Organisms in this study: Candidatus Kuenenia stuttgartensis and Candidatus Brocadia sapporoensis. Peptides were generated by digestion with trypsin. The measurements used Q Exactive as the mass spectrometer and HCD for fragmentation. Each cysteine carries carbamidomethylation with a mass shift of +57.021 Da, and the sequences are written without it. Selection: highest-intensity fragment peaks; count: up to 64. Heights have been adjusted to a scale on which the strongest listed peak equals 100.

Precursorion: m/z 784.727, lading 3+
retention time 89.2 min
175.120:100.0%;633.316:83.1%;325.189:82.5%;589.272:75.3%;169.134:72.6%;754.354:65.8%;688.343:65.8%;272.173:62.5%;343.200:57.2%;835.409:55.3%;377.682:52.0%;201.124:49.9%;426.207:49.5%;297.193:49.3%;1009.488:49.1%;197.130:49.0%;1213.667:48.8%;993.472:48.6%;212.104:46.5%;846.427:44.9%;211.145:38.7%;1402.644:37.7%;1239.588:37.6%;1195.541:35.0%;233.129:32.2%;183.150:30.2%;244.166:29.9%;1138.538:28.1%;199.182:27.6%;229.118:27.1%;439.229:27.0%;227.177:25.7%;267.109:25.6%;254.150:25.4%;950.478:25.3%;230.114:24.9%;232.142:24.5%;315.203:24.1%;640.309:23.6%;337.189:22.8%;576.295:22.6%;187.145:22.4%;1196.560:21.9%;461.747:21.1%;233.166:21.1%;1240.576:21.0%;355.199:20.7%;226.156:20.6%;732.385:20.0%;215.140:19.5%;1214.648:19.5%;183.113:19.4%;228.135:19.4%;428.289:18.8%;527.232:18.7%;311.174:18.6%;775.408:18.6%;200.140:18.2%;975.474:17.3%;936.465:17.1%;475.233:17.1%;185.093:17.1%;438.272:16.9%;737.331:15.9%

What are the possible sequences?
AGTIIPVGTFAESDGTFVNNEGR
Confidence: confident
Not ruled out: none

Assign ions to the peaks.
y1 at 175.120, y2 at 232.142, y4 at 475.233, y5 at 589.272, y6 at 688.343, y7 at 835.409, y8 at 936.465, y9 at 993.472, y11 at 1195.541, b3 at 230.114, b4 at 343.200, y9-18 at 975.474, b3-18 at 212.104, b4-18 at 325.189, b5-18 at 438.272, a4 at 315.203, internal-PVG at 254.150, internal-PVGT at 355.199

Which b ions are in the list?
b3 and b4.